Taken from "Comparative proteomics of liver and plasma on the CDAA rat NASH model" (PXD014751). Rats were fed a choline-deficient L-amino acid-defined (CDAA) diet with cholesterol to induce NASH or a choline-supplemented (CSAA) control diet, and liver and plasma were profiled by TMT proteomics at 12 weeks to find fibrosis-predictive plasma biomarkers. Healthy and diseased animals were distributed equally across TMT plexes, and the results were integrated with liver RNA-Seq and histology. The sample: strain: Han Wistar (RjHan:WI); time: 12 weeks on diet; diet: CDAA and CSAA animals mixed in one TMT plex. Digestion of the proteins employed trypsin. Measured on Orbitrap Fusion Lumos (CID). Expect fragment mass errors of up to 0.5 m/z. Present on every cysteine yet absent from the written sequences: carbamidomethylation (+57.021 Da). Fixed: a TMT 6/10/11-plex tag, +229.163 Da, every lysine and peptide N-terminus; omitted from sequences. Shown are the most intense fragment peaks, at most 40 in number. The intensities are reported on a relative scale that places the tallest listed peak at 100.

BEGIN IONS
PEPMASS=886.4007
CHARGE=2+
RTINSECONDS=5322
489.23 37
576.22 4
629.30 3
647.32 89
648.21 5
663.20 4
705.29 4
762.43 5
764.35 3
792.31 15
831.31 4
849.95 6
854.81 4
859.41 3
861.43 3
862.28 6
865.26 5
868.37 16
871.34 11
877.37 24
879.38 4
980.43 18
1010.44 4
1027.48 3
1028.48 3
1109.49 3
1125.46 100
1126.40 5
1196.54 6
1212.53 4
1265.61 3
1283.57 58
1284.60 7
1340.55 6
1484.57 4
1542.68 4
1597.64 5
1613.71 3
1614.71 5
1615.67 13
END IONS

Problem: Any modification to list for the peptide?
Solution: None.

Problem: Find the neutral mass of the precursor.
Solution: It comes to 1770.787 Da, via (m/z − 1.00728) × 2.

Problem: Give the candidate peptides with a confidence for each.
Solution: GSDSSESMDSGAGSIR
Confidence in the match: firm, 99%

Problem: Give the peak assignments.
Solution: b9 = 1125.46; y7 = 647.32; y13 = 1283.57; b3 = 489.23; p-H2O^2 = 877.37; y10 = 980.43; b6 = 792.31; y13+i = 1284.60; y12 = 1196.54; b12 = 1340.55; b15 = 1597.64; b9+i = 1126.40; y7+i = 648.21; y8 = 762.43; b8 = 1010.44; b4 = 576.22; b14 = 1484.57; b10 = 1212.53; b5 = 663.20; b7 = 879.38; y11 = 1109.49; y13-H2O = 1265.61; b7-H2O = 861.43; a6 = 764.35; y7-H2O = 629.30

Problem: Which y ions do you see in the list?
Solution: y7, y8, y10, y11, y12 and y13.